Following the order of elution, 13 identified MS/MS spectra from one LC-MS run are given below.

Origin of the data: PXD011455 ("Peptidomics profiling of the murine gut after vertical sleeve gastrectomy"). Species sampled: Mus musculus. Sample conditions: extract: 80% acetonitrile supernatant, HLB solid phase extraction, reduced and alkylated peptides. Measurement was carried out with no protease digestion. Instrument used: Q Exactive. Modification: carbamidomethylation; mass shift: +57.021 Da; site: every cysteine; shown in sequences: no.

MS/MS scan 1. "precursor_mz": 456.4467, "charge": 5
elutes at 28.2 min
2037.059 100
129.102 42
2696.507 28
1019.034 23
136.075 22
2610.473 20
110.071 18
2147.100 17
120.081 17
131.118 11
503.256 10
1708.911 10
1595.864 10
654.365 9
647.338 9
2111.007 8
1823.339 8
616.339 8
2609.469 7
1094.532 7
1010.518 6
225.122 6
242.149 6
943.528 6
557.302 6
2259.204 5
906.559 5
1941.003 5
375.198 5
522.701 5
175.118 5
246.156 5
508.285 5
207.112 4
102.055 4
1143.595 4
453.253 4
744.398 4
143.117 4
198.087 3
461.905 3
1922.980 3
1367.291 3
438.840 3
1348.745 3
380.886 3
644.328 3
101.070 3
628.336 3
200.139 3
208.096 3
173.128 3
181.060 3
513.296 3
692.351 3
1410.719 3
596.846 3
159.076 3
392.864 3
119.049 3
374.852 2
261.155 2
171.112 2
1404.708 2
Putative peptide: LQPGSQRKPPMDAKQIQEAR
Confidence in the match: near certain
Elemental formula: C96H164N32O30S | Theoretical neutral mass: 2277.2012 Da
Peak annotations:
2037.059 100 y18
129.102 42 ?
2696.507 28 ?
1019.034 23 y18++
136.075 22 ?
2610.473 20 ?
110.071 18 ?
2147.100 17 y19-H2O
120.081 17 ?
131.118 11 ?
503.256 10 y4
1708.911 10 ?
1595.864 10 ?
654.365 9 internal PGSQRK
647.338 9 y17+++
2111.007 8 ?
1823.339 8 ?
616.339 8 y5
2609.469 7 ?
1094.532 7 ?
1010.518 6 y18-NH3++
225.122 6 b2-NH3
242.149 6 b2
943.528 6 y8
557.302 6 ?
2259.204 5 ?
906.559 5 ?
1941.003 5 ?
375.198 5 y3
522.701 5 ?
175.118 5 y1
246.156 5 y2
508.285 5 ?
207.112 4 ?
102.055 4 immonium E
1143.595 4 ?
453.253 4 ?
744.398 4 y6
143.117 4 ?
198.087 3 ?
461.905 3 y12+++
1922.980 3 y17-NH3
1367.291 3 ?
438.840 3 ?
1348.745 3 ?
380.886 3 ?
644.328 3 ?
101.070 3 immonium Q
628.336 3 y16+++
200.139 3 internal AK
208.096 3 ?
173.128 3 ?
181.060 3 ?
513.296 3 ?
692.351 3 y12++
1410.719 3 ?
596.846 3 ?
159.076 3 ?
392.864 3 ?
119.049 3 ?
374.852 2 ?
261.155 2 ?
171.112 2 ?
1404.708 2 ?

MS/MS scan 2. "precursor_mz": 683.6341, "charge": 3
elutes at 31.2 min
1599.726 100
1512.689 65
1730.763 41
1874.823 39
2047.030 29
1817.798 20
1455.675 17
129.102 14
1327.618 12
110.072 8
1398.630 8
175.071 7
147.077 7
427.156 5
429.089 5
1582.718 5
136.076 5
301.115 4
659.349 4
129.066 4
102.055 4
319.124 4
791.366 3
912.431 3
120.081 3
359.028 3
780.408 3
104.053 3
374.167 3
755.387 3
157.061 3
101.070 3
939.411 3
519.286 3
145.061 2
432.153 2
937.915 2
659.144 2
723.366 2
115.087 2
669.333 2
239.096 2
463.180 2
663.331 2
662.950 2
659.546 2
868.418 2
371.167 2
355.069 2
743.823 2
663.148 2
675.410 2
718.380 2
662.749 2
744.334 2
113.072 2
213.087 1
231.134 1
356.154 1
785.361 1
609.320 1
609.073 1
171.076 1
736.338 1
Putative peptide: SSGSMSGGAGRCSSGGFGSRSL
Confidence in the match: near certain
Elemental formula: C78H129N29O32S2 | Theoretical neutral mass: 2047.8800 Da | Organism: Mus musculus
Peak annotations:
1599.726 100 y17
1512.689 65 y16
1730.763 41 y18
1874.823 39 y20
2047.030 29 ?
1817.798 20 y19
1455.675 17 y15
129.102 14 ?
1327.618 12 y13
110.072 8 ?
1398.630 8 ?
175.071 7 b2
147.077 7 a2
427.156 5 ?
429.089 5 ?
1582.718 5 y17-NH3
136.076 5 ?
301.115 4 b4-H2O
659.349 4 ?
129.066 4 internal GA
102.055 4 ?
319.124 4 b4
791.366 3 y17-H2O++
912.431 3 ?
120.081 3 immonium F
359.028 3 ?
780.408 3 y8
104.053 3 immonium M
374.167 3 ?
755.387 3 ?
157.061 3 b2-H2O
101.070 3 internal GA-CO
939.411 3 ?
519.286 3 y5
145.061 2 internal SG
432.153 2 b5-H2O
937.915 2 y20++
659.144 2 ?
723.366 2 ?
115.087 2 ?
669.333 2 ?
239.096 2 ?
463.180 2 ?
663.331 2 ?
662.950 2 ?
659.546 2 ?
868.418 2 ?
371.167 2 ?
355.069 2 ?
743.823 2 ?
663.148 2 ?
675.410 2 ?
718.380 2 ?
662.749 2 ?
744.334 2 ?
113.072 2 ?
213.087 1 ?
231.134 1 ?
356.154 1 ?
785.361 1 ?
609.320 1 ?
609.073 1 ?
171.076 1 ?
736.338 1 ?

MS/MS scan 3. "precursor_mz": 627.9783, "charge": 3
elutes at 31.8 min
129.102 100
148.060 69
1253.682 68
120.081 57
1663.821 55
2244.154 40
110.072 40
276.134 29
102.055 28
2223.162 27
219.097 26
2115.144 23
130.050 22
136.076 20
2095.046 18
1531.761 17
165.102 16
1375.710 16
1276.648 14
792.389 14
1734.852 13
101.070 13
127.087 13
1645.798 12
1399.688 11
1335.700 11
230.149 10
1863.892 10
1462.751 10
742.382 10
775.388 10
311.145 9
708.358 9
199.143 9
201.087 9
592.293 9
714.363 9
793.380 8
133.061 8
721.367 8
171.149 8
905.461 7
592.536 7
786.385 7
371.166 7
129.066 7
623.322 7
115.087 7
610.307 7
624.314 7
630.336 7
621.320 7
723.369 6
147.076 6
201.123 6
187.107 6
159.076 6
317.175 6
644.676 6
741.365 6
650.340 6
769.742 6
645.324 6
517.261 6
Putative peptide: FQTKSAELNKEVSSNAE
Confidence in the match: near certain
Elemental formula: C79H128N22O31 | Theoretical neutral mass: 1880.9116 Da | Organism: Mus musculus
Peak annotations:
129.102 100 ?
148.060 69 y1
1253.682 68 ?
120.081 57 immonium F
1663.821 55 b15
2244.154 40 ?
110.072 40 ?
276.134 29 b2
102.055 28 immonium E
2223.162 27 ?
219.097 26 y2
2115.144 23 ?
130.050 22 y1-H2O
136.076 20 ?
2095.046 18 ?
1531.761 17 b14-H2O
165.102 16 ?
1375.710 16 b12
1276.648 14 b11
792.389 14 b7
1734.852 13 b16
101.070 13 immonium Q
127.087 13 ?
1645.798 12 b15-H2O
1399.688 11 ?
1335.700 11 ?
230.149 10 ?
1863.892 10 ?
1462.751 10 b13
742.382 10 ?
775.388 10 b14++
311.145 9 ?
708.358 9 ?
199.143 9 ?
201.087 9 y2-H2O
592.293 9 ?
714.363 9 ?
793.380 8 ?
133.061 8 ?
721.367 8 ?
171.149 8 ?
905.461 7 b8
592.536 7 ?
786.385 7 ?
371.166 7 ?
129.066 7 ?
623.322 7 ?
115.087 7 ?
610.307 7 ?
624.314 7 ?
630.336 7 ?
621.320 7 ?
723.369 6 b13-NH3++
147.076 6 ?
201.123 6 ?
187.107 6 ?
159.076 6 ?
317.175 6 ?
644.676 6 ?
741.365 6 ?
650.340 6 ?
769.742 6 ?
645.324 6 b6-H2O
517.261 6 ?

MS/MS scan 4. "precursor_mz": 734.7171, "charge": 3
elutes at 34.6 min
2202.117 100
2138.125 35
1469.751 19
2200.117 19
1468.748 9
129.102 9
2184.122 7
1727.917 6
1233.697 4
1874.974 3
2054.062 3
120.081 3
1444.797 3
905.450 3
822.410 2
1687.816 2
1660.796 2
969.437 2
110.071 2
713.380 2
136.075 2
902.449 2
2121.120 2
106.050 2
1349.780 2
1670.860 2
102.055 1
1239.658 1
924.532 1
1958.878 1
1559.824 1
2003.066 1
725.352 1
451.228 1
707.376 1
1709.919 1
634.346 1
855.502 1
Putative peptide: [Acetyl]-SIRVTQKSYKM[Oxidation]STSGPRAF
Confidence in the match: very likely
Elemental formula: C95H156N28O30S | Theoretical neutral mass: 2201.1263 Da | Organism: Mus musculus
Peak annotations:
2202.117 100 p
2138.125 35 ?
1469.751 19 ?
2200.117 19 ?
1468.748 9 ?
129.102 9 ?
2184.122 7 ?
1727.917 6 ?
1233.697 4 b10
1874.974 3 ?
2054.062 3 ?
120.081 3 immonium F
1444.797 3 ?
905.450 3 b16++
822.410 2 y8
1687.816 2 y15-NH3
1660.796 2 ?
969.437 2 y9
110.071 2 ?
713.380 2 p-CH4SO+++
136.075 2 immonium Y
902.449 2 y16++
2121.120 2 ?
106.050 2 ?
1349.780 2 ?
1670.860 2 ?
102.055 1 a1
1239.658 1 ?
924.532 1 b8-H2O
1958.878 1 ?
1559.824 1 ?
2003.066 1 ?
725.352 1 ?
451.228 1 ?
707.376 1 ?
1709.919 1 ?
634.346 1 ?
855.502 1 b7

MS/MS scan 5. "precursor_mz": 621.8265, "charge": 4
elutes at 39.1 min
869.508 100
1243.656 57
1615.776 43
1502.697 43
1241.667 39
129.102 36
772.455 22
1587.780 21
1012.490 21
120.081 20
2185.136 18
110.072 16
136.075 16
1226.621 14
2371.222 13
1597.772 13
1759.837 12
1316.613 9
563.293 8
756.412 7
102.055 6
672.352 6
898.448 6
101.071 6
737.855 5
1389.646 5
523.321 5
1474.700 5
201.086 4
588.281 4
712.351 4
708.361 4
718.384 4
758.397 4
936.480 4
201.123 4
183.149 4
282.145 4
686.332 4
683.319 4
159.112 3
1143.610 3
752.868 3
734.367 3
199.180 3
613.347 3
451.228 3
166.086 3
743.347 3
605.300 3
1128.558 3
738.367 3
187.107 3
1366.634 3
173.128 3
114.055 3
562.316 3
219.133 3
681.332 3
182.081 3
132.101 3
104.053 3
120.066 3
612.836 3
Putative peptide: [Acetyl]-ASVSTHGNQEKSPHLPPLSKQSL
Confidence in the match: very likely
Elemental formula: C107H174N32O36 | Theoretical neutral mass: 2483.2769 Da | Organism: Mus musculus
Peak annotations:
869.508 100 y8
1243.656 57 ?
1615.776 43 b15
1502.697 43 b14
1241.667 39 ?
129.102 36 ?
772.455 22 y7
1587.780 21 a15
1012.490 21 ?
120.081 20 ?
2185.136 18 y20
110.072 16 immonium H
136.075 16 ?
1226.621 14 ?
2371.222 13 y22
1597.772 13 b15-H2O
1759.837 12 ?
1316.613 9 ?
563.293 8 ?
756.412 7 ?
102.055 6 immonium E
672.352 6 ?
898.448 6 ?
101.071 6 immonium Q
737.855 5 ?
1389.646 5 ?
523.321 5 internal PPLSK
1474.700 5 a14
201.086 4 b2
588.281 4 ?
712.351 4 ?
708.361 4 ?
718.384 4 ?
758.397 4 ?
936.480 4 ?
201.123 4 y2-H2O
183.149 4 ?
282.145 4 b3-H2O
686.332 4 ?
683.319 4 b13++
159.112 3 internal SV-CO
1143.610 3 ?
752.868 3 ?
734.367 3 ?
199.180 3 ?
613.347 3 ?
451.228 3 ?
166.086 3 ?
743.347 3 b14-NH3++
605.300 3 ?
1128.558 3 ?
738.367 3 ?
187.107 3 internal SV
1366.634 3 ?
173.128 3 ?
114.055 3 b1
562.316 3 y5
219.133 3 y2
681.332 3 ?
182.081 3 ?
132.101 3 y1
104.053 3 ?
120.066 3 ?
612.836 3 ?

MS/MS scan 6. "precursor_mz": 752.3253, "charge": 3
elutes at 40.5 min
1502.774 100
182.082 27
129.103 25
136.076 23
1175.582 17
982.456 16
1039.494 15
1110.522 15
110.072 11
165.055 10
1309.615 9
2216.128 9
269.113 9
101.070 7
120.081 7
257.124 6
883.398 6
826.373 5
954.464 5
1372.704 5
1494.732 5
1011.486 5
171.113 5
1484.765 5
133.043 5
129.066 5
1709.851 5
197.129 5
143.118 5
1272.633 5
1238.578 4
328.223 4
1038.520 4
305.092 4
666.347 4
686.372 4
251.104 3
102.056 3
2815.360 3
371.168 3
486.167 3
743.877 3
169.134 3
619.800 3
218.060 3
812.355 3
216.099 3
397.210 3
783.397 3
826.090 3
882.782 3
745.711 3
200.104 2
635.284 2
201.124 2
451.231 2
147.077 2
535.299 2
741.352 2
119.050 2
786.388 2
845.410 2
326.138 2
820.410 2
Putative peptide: AVINHMCGVGAQAGQSSTCGSY
Confidence in the match: near certain
Elemental formula: C90H143N29O33S3 | Theoretical neutral mass: 2253.9565 Da | Organism: Mus musculus
Peak annotations:
1502.774 100 ?
182.082 27 y1
129.103 25 ?
136.076 23 immonium Y
1175.582 17 ?
982.456 16 b9
1039.494 15 b10
1110.522 15 b11
110.072 11 immonium H
165.055 10 ?
1309.615 9 b13
2216.128 9 ?
269.113 9 y2
101.070 7 ?
120.081 7 ?
257.124 6 internal GAQ
883.398 6 b8
826.373 5 b7
954.464 5 a9
1372.704 5 ?
1494.732 5 ?
1011.486 5 a10
171.113 5 b2
1484.765 5 ?
133.043 5 immonium C(cam)
129.066 5 ?
1709.851 5 ?
197.129 5 ?
143.118 5 a2
1272.633 5 ?
1238.578 4 b12
328.223 4 ?
1038.520 4 ?
305.092 4 internal CGS
666.347 4 b6
686.372 4 ?
251.104 3 y2-H2O
102.056 3 ?
2815.360 3 ?
371.168 3 ?
486.167 3 y4
743.877 3 ?
169.134 3 ?
619.800 3 b12++
218.060 3 ?
812.355 3 ?
216.099 3 ?
397.210 3 ?
783.397 3 ?
826.090 3 ?
882.782 3 ?
745.711 3 ?
200.104 2 ?
635.284 2 ?
201.124 2 ?
451.231 2 ?
147.077 2 ?
535.299 2 b5
741.352 2 ?
119.050 2 ?
786.388 2 ?
845.410 2 ?
326.138 2 y3
820.410 2 ?

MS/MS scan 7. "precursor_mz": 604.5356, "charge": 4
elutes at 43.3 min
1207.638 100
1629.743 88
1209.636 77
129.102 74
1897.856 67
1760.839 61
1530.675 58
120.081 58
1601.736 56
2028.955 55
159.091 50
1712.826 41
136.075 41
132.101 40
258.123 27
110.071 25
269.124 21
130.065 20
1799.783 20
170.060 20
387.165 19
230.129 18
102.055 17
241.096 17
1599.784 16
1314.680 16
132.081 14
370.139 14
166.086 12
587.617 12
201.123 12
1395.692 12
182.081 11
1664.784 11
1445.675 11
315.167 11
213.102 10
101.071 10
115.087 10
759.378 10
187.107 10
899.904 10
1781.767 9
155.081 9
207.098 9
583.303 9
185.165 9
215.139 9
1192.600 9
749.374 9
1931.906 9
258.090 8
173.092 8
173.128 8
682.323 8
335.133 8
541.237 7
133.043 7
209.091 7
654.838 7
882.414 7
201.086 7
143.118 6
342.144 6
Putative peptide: WAEPGNPCVTHKCEKFQDVL
Confidence in the match: very likely
Elemental formula: C106H159N29O32S2 | Theoretical neutral mass: 2414.1147 Da
Peak annotations:
1207.638 100 ?
1629.743 88 ?
1209.636 77 ?
129.102 74 ?
1897.856 67 ?
1760.839 61 y14
1530.675 58 ?
120.081 58 immonium F
1601.736 56 ?
2028.955 55 y17
159.091 50 immonium W
1712.826 41 ?
136.075 41 ?
132.101 40 y1
258.123 27 b2
110.071 25 immonium H
269.124 21 internal PGN
130.065 20 ?
1799.783 20 ?
170.060 20 ?
387.165 19 b3
230.129 18 a2
102.055 17 immonium E
241.096 17 ?
1599.784 16 ?
1314.680 16 ?
132.081 14 ?
370.139 14 ?
166.086 12 ?
587.617 12 y14+++
201.123 12 ?
1395.692 12 ?
182.081 11 ?
1664.784 11 ?
1445.675 11 ?
315.167 11 ?
213.102 10 ?
101.071 10 immonium Q
115.087 10 ?
759.378 10 ?
187.107 10 ?
899.904 10 ?
1781.767 9 ?
155.081 9 ?
207.098 9 ?
583.303 9 ?
185.165 9 ?
215.139 9 ?
1192.600 9 ?
749.374 9 ?
1931.906 9 y16
258.090 8 ?
173.092 8 ?
173.128 8 ?
682.323 8 ?
335.133 8 ?
541.237 7 b5
133.043 7 immonium C(cam)
209.091 7 ?
654.838 7 ?
882.414 7 ?
201.086 7 ?
143.118 6 ?
342.144 6 ?

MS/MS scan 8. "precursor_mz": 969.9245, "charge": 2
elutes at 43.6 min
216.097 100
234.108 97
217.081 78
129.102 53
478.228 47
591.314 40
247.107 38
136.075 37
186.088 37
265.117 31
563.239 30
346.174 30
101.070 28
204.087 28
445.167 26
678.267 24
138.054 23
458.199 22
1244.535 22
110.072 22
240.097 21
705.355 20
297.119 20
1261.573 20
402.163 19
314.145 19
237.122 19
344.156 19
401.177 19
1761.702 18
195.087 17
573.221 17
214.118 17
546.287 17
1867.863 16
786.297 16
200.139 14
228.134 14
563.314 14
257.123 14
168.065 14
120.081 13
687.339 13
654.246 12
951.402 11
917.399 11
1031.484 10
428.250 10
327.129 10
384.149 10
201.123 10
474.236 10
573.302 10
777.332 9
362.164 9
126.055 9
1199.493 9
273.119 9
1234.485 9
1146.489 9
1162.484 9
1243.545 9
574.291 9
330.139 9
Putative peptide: YTVNINGNDGNVDGSGQQS
Confidence in the match: near certain
Elemental formula: C77H119N25O34 | Theoretical neutral mass: 1937.8351 Da | Organism: Mus musculus
Peak annotations:
216.097 100 y2-H2O
234.108 97 y2
217.081 78 y2-NH3
129.102 53 ?
478.228 47 b4
591.314 40 b5
247.107 38 b2-H2O
136.075 37 immonium Y
186.088 37 internal GQ
265.117 31 b2
563.239 30 y6
346.174 30 b3-H2O
101.070 28 immonium Q
204.087 28 ?
445.167 26 ?
678.267 24 y7
138.054 23 ?
458.199 22 ?
1244.535 22 b12-NH3
110.072 22 ?
240.097 21 ?
705.355 20 b6
297.119 20 ?
1261.573 20 b12
402.163 19 y4-NH3
314.145 19 internal GQQ
237.122 19 a2
344.156 19 y3-H2O
401.177 19 y4-H2O
1761.702 18 ?
195.087 17 ?
573.221 17 ?
214.118 17 internal VN
546.287 17 ?
1867.863 16 ?
786.297 16 ?
200.139 14 internal NI-CO
228.134 14 internal NI
563.314 14 a5
257.123 14 internal QQ
168.065 14 ?
120.081 13 ?
687.339 13 b6-H2O
654.246 12 ?
951.402 11 ?
917.399 11 ?
1031.484 10 ?
428.250 10 internal TVNI
327.129 10 ?
384.149 10 ?
201.123 10 internal TV
474.236 10 ?
573.302 10 b5-H2O
777.332 9 y8
362.164 9 y3
126.055 9 ?
1199.493 9 ?
273.119 9 internal SGQ
1234.485 9 y13
1146.489 9 ?
1162.484 9 ?
1243.545 9 ?
574.291 9 b5-NH3
330.139 9 internal GSGQ

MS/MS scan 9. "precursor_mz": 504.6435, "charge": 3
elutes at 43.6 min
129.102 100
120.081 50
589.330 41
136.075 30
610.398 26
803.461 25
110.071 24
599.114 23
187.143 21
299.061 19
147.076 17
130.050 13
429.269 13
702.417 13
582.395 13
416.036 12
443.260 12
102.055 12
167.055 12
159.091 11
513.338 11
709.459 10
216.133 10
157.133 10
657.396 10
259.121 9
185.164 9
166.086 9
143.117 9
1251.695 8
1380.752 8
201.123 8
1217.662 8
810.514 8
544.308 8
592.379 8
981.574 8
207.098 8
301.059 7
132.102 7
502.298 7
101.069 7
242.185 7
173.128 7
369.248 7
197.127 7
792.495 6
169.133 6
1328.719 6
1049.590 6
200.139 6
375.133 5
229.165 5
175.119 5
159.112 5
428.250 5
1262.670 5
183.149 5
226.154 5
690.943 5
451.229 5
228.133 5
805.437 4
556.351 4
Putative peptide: IKLASPVTLSKNIQ
Confidence in the match: near certain
Elemental formula: C68H122N18O20 | Theoretical neutral mass: 1510.9083 Da | Organism: Mus musculus
Peak annotations:
129.102 100 ?
120.081 50 ?
589.330 41 y5
136.075 30 ?
610.398 26 b6
803.461 25 y7
110.071 24 ?
599.114 23 ?
187.143 21 ?
299.061 19 ?
147.076 17 y1
130.050 13 y1-NH3
429.269 13 ?
702.417 13 y6
582.395 13 a6
416.036 12 ?
443.260 12 y8-NH3++
102.055 12 ?
167.055 12 ?
159.091 11 ?
513.338 11 b5
709.459 10 b7
216.133 10 ?
157.133 10 ?
657.396 10 ?
259.121 9 ?
185.164 9 ?
166.086 9 ?
143.117 9 ?
1251.695 8 ?
1380.752 8 ?
201.123 8 ?
1217.662 8 ?
810.514 8 b8
544.308 8 ?
592.379 8 b6-H2O
981.574 8 y9-H2O
207.098 8 ?
301.059 7 ?
132.102 7 ?
502.298 7 y4
101.069 7 ?
242.185 7 b2
173.128 7 ?
369.248 7 ?
197.127 7 ?
792.495 6 b8-H2O
169.133 6 b3-H2O++
1328.719 6 ?
1049.590 6 ?
200.139 6 ?
375.133 5 ?
229.165 5 ?
175.119 5 ?
159.112 5 ?
428.250 5 ?
1262.670 5 ?
183.149 5 ?
226.154 5 ?
690.943 5 ?
451.229 5 ?
228.133 5 ?
805.437 4 ?
556.351 4 ?

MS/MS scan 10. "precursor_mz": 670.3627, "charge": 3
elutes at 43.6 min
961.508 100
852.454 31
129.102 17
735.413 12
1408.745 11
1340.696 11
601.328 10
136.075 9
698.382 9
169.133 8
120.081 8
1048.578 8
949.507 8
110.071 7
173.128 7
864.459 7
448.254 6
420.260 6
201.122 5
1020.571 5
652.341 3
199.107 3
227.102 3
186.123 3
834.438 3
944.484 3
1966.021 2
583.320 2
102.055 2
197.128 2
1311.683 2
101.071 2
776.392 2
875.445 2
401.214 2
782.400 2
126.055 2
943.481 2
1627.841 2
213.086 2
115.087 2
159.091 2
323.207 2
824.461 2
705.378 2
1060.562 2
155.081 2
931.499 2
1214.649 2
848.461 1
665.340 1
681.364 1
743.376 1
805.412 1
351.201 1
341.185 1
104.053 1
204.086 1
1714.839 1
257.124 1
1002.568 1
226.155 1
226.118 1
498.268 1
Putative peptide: SLGKGSAPPGPVPEGQIRVY
Confidence in the match: very likely
Elemental formula: C90H145N25O27 | Theoretical neutral mass: 2008.0742 Da | Organism: Mus musculus
Peak annotations:
961.508 100 y8
852.454 31 b10
129.102 17 ?
735.413 12 y6
1408.745 11 y13
1340.696 11 ?
601.328 10 b7
136.075 9 immonium Y
698.382 9 b8
169.133 8 internal PV-CO
120.081 8 ?
1048.578 8 b12
949.507 8 b11
110.071 7 ?
173.128 7 a2
864.459 7 y7
448.254 6 internal PPGPV
420.260 6 ?
201.122 5 b2
1020.571 5 ?
652.341 3 ?
199.107 3 internal PE-CO
227.102 3 internal PE
186.123 3 internal GK
834.438 3 b10-H2O
944.484 3 y8-NH3
1966.021 2 ?
583.320 2 b7-H2O
102.055 2 immonium E
197.128 2 internal PV
1311.683 2 ?
101.071 2 immonium Q
776.392 2 ?
875.445 2 ?
401.214 2 ?
782.400 2 ?
126.055 2 ?
943.481 2 ?
1627.841 2 ?
213.086 2 ?
115.087 2 ?
159.091 2 ?
323.207 2 ?
824.461 2 a10
705.378 2 ?
1060.562 2 ?
155.081 2 internal PG
931.499 2 b11-H2O
1214.649 2 y11
848.461 1 ?
665.340 1 ?
681.364 1 internal PEGQIR
743.376 1 ?
805.412 1 ?
351.201 1 internal PGPV
341.185 1 b8-NH3++
104.053 1 ?
204.086 1 ?
1714.839 1 ?
257.124 1 ?
1002.568 1 ?
226.155 1 ?
226.118 1 ?
498.268 1 ?

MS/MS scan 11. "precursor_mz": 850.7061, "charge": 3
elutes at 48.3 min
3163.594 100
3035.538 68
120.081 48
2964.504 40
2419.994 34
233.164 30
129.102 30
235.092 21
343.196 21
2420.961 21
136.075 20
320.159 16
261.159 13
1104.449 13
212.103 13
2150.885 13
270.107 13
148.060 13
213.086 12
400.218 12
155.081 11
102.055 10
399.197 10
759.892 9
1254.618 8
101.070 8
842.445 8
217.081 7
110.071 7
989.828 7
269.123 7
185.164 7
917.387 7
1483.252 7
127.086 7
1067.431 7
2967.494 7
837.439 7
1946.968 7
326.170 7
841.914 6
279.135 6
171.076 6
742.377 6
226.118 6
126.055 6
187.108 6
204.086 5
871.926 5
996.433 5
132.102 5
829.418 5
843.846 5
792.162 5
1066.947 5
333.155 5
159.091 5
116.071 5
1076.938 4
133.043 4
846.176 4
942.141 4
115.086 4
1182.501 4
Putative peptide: FLDTCCKAADKDTCFSTEGPNL
Confidence in the match: very likely
Elemental formula: C106H164N28O39S3 | Theoretical neutral mass: 2549.0873 Da | Organism: Mus musculus
Peak annotations:
3163.594 100 ?
3035.538 68 ?
120.081 48 immonium F
2964.504 40 ?
2419.994 34 ?
233.164 30 a2
129.102 30 ?
235.092 21 ?
343.196 21 y3
2420.961 21 ?
136.075 20 ?
320.159 16 ?
261.159 13 b2
1104.449 13 b19++
212.103 13 ?
2150.885 13 b18
270.107 13 ?
148.060 13 ?
213.086 12 ?
400.218 12 y4
155.081 11 ?
102.055 10 immonium E
399.197 10 ?
759.892 9 ?
1254.618 8 ?
101.070 8 ?
842.445 8 ?
217.081 7 ?
110.071 7 ?
989.828 7 ?
269.123 7 internal GPN
185.164 7 ?
917.387 7 b15++
1483.252 7 ?
127.086 7 ?
1067.431 7 b18-NH3++
2967.494 7 ?
837.439 7 ?
1946.968 7 ?
326.170 7 y3-NH3
841.914 6 ?
279.135 6 ?
171.076 6 ?
742.377 6 ?
226.118 6 ?
126.055 6 ?
187.108 6 ?
204.086 5 ?
871.926 5 ?
996.433 5 b8
132.102 5 y1
829.418 5 ?
843.846 5 b14++
792.162 5 ?
1066.947 5 b18-H2O++
333.155 5 ?
159.091 5 ?
116.071 5 ?
1076.938 4 ?
133.043 4 immonium C(cam)
846.176 4 ?
942.141 4 ?
115.086 4 ?
1182.501 4 b10

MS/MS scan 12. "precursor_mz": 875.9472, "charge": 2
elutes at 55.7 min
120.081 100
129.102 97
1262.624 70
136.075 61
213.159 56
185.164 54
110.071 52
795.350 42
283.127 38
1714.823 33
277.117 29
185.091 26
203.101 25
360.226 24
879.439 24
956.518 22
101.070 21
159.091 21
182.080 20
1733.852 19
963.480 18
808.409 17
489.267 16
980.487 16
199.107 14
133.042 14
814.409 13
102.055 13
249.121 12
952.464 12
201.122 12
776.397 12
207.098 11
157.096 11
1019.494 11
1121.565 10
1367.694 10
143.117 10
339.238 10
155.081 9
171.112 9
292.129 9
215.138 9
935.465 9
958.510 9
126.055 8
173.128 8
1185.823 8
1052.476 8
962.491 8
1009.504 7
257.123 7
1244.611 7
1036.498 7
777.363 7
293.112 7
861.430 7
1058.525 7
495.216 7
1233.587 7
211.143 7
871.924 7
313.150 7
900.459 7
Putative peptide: LVFEPLKEPGEGATTY
Confidence in the match: near certain
Elemental formula: C81H123N17O26 | Theoretical neutral mass: 1749.8825 Da
Peak annotations:
120.081 100 immonium F
129.102 97 ?
1262.624 70 y12
136.075 61 immonium Y
213.159 56 b2
185.164 54 a2
110.071 52 ?
795.350 42 y8
283.127 38 y2
1714.823 33 ?
277.117 29 internal FE
185.091 26 internal TT-H2O
203.101 25 internal TT
360.226 24 b3
879.439 24 ?
956.518 22 ?
101.070 21 ?
159.091 21 ?
182.080 20 y1
1733.852 19 ?
963.480 18 ?
808.409 17 ?
489.267 16 b4
980.487 16 ?
199.107 14 ?
133.042 14 ?
814.409 13 ?
102.055 13 immonium E
249.121 12 internal FE-CO
952.464 12 ?
201.122 12 ?
776.397 12 b15-H2O++
207.098 11 ?
157.096 11 ?
1019.494 11 ?
1121.565 10 ?
1367.694 10 b13
143.117 10 ?
339.238 10 internal PLK
155.081 9 internal PG
171.112 9 ?
292.129 9 ?
215.138 9 ?
935.465 9 ?
958.510 9 ?
126.055 8 ?
173.128 8 ?
1185.823 8 ?
1052.476 8 y10
962.491 8 ?
1009.504 7 ?
257.123 7 ?
1244.611 7 y12-H2O
1036.498 7 ?
777.363 7 ?
293.112 7 ?
861.430 7 ?
1058.525 7 ?
495.216 7 ?
1233.587 7 ?
211.143 7 internal PL
871.924 7 ?
313.150 7 ?
900.459 7 ?

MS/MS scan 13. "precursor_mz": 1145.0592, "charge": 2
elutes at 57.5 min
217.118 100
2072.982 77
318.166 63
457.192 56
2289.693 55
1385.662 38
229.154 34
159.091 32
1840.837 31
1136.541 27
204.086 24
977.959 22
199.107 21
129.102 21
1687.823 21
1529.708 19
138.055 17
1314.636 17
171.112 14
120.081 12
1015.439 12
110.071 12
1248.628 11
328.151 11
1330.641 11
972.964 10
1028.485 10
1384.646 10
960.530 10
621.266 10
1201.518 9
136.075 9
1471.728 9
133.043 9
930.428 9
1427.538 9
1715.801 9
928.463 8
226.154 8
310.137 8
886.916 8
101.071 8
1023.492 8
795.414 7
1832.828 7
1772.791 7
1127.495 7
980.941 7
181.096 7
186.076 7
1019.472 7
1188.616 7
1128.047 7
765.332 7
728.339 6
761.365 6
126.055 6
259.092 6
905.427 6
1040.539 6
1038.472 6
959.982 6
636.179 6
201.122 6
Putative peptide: PTEEPKLGSTCLASGWGSITPT
Confidence in the match: very likely
Elemental formula: C99H157N25O35S | Theoretical neutral mass: 2288.0995 Da
Peak annotations:
217.118 100 y2
2072.982 77 b20
318.166 63 y3
457.192 56 b4
2289.693 55 ?
1385.662 38 ?
229.154 34 ?
159.091 32 immonium W
1840.837 31 b18-H2O
1136.541 27 p-NH3++
204.086 24 ?
977.959 22 b19-NH3++
199.107 21 b2
129.102 21 ?
1687.823 21 ?
1529.708 19 ?
138.055 17 ?
1314.636 17 ?
171.112 14 a2
120.081 12 ?
1015.439 12 ?
110.071 12 ?
1248.628 11 ?
328.151 11 b3
1330.641 11 ?
972.964 10 y19-NH3++
1028.485 10 b20-NH3++
1384.646 10 ?
960.530 10 ?
621.266 10 ?
1201.518 9 ?
136.075 9 ?
1471.728 9 b14
133.043 9 immonium C(cam)
930.428 9 ?
1427.538 9 ?
1715.801 9 ?
928.463 8 ?
226.154 8 internal PK
310.137 8 b3-H2O
886.916 8 ?
101.071 8 ?
1023.492 8 b10-NH3
795.414 7 b7
1832.828 7 ?
1772.791 7 ?
1127.495 7 ?
980.941 7 ?
181.096 7 b2-H2O
186.076 7 ?
1019.472 7 ?
1188.616 7 ?
1128.047 7 ?
765.332 7 ?
728.339 6 ?
761.365 6 ?
126.055 6 ?
259.092 6 internal EE
905.427 6 y9
1040.539 6 b10
1038.472 6 ?
959.982 6 ?
636.179 6 ?
201.122 6 internal SI